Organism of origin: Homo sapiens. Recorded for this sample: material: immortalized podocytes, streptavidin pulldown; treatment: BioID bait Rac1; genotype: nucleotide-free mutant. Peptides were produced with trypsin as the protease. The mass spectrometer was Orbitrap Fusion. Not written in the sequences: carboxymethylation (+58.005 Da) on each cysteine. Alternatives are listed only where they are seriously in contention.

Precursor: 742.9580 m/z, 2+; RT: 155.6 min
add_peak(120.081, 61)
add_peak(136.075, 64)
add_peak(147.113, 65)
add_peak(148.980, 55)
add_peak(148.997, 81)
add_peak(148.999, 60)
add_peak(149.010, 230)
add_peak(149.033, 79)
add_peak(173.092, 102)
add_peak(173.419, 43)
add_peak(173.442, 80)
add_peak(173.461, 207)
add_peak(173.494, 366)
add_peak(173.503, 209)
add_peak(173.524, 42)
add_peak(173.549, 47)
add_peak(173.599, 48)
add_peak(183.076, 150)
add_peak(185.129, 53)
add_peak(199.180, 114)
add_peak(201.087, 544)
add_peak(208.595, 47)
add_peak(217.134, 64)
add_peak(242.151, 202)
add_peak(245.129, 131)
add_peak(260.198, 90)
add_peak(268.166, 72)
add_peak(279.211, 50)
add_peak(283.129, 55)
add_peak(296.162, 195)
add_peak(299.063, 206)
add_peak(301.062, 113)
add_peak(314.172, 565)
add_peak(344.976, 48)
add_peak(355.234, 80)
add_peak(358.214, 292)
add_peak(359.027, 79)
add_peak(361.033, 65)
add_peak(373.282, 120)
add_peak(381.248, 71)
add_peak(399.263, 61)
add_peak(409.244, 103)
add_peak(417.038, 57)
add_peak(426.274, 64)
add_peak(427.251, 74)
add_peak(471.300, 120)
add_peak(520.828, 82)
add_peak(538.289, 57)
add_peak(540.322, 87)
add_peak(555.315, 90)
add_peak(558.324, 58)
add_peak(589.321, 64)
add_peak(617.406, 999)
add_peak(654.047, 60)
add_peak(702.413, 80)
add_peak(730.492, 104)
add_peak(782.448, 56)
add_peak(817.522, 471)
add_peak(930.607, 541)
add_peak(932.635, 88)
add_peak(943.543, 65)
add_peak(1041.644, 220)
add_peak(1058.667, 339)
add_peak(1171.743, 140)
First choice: EALLQISIPFLLK
Estimated confidence: confident, 99%
Precursor error: +0.0 ppm
Bonds covered: 10 of 12
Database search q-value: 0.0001
Protein: Protein Niban 2 (NIBAN2, Q96TA1)
Order not shown by the fragments: E1-A2, P9-F10
Assignments:
617.406,y5
314.172,b3
201.087,b2
930.607,y8
817.522,y7
1058.667,y9
358.214,int IPF
1041.644,y9-NH3
242.151,int LQ
296.162,b3-H2O
183.076,b2-H2O
1171.743,y10
245.129,int PF
373.282,y3
471.300,int IPFL
730.492,y6
409.244,b4-H2O
173.092,a2
260.198,y2
555.315,b5
520.828,y9-H2O^2
355.234,int LLQ
427.251,b4
147.113,y1
217.134,int PF-CO
426.274,int ALLQ
399.263,a4
120.081,imm. F
538.289,b5-NH3
185.129,int AL